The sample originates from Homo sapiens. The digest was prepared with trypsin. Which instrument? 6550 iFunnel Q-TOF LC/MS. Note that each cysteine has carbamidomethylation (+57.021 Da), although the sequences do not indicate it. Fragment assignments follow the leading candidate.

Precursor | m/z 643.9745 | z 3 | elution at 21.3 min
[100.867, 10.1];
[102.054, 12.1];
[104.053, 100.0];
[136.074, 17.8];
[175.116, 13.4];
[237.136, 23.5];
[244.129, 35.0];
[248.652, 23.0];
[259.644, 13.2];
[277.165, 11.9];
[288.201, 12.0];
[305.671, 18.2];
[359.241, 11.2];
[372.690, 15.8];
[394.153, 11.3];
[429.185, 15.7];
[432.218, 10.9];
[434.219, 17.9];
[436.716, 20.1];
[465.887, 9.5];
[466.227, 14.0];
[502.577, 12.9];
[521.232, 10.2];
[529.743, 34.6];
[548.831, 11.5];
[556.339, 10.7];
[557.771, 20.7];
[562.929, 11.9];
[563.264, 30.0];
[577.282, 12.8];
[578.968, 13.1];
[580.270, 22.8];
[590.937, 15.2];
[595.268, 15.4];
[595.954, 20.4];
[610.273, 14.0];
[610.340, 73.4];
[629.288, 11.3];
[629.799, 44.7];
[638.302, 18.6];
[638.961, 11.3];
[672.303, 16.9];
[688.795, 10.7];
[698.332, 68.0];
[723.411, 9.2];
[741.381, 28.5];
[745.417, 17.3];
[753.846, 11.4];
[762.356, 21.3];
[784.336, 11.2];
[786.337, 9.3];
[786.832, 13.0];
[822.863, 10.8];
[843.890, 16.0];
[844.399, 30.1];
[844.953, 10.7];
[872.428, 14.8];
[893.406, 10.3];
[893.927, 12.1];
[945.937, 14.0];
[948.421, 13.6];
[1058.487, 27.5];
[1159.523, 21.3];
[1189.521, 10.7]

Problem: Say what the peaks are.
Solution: Imm-E 102.05, Imm-M 104.05, Imm-Y 136.07, y1 175.12, int. HV 237.14, b3 244.13, y4++ 248.65, y5++ 277.17, y2 288.20, y6++ 305.67, y3 359.24, int. YQH 429.19, b8++ 436.72, b10-NH3++ 521.23, b10++ 529.74, y15+++ 562.93, y11++ 580.27, b11++ 595.27, y16+++ 595.95, y6 610.34, y12++ 629.80, p-NH3+++ 638.30, b6 672.30, y13++ 698.33, y7 741.38, y14-NH3++ 753.85, y14++ 762.36, b15++ 786.34, b15++ M+1 786.83, y15++ 843.89, y15++ M+1 844.40, b8 872.43, b10 1058.49, y11 1159.52, b11 1189.52

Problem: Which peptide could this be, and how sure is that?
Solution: SGVYQHVTGEMMGGHAIR
Posterior probability: 99%